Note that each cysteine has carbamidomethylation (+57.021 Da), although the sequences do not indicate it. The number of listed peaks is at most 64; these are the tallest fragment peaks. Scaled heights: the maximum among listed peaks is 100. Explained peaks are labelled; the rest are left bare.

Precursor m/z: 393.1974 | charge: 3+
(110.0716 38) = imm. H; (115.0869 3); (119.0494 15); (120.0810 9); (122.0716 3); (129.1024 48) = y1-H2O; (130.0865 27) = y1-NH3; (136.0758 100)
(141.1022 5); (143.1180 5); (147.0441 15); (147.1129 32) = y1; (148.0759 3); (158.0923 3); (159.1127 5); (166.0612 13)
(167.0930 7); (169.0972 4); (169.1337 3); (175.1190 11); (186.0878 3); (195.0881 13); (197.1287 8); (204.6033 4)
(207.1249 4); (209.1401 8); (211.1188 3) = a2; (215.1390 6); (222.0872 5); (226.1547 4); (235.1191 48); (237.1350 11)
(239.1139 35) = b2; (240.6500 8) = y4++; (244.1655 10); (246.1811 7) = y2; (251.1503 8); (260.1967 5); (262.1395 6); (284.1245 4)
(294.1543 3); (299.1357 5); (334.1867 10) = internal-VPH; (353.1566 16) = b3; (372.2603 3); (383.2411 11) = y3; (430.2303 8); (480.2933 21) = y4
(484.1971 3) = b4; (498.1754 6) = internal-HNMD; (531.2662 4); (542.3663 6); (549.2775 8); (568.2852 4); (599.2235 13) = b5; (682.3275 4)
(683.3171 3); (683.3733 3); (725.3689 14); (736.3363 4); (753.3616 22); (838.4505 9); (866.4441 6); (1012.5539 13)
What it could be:
1. THNMDVPHVK (high)
PTMs: none | Formula: C50H80N16O15S | Mass error: -0.5 ppm | Share of listed intensity explained: 37% | Backbone bonds with an ion: 8 of 9 | Protein: Eukaryotic translation initiation factor 5A (eIF-5A, P62925) | Position in protein: 78-87 | Species: Spodoptera frugiperda | Observed mass: 1176.570 Da | Cleavage: one end was not made by the enzyme

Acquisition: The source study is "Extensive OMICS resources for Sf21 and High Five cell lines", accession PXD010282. The study covers Spodoptera frugiperda and Trichoplusia ni. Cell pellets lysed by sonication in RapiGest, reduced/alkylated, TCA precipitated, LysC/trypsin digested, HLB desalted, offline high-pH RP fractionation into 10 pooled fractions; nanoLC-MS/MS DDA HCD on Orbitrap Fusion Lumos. Conditions of this sample: strain: Sf21; material: cells; extract: tryptic peptides, high pH reversed-phase prefractionated; method: MaxQuant Andromeda peak list, HCD FTMS. For digestion, trypsin was used. These are deconvoluted peaks, so an ion of higher charge, the precursor included, can appear at its 1+ m/z.